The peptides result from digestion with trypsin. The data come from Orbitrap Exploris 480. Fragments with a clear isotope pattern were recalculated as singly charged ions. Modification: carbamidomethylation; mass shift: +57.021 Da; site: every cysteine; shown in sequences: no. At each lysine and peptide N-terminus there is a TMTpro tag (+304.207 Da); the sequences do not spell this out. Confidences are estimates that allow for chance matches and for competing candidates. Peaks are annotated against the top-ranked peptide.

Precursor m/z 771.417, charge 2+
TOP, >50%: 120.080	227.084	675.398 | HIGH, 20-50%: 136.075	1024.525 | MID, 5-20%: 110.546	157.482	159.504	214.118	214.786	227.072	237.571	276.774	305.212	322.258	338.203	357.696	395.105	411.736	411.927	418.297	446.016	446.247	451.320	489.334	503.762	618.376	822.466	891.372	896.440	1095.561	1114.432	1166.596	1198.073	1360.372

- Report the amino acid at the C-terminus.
  Methionine, written M.

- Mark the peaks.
  418.297: b1 +I; 489.334: b2 +A; 618.376: b3 +E; 675.398: b4 +G; 822.466: b5 +F; 1024.525: b7 +SD; 1095.561: b8 +A; 1166.596: b9 +A; 120.080: F immonium; 305.212: cleaved tag

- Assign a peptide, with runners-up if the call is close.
  IAEGFSDAALIM
Conf.: very high
Alternatives: none

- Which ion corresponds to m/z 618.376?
  The peak at m/z 618.376 is the ion b3, which here means the first 3 residues (IAE), charge 1+.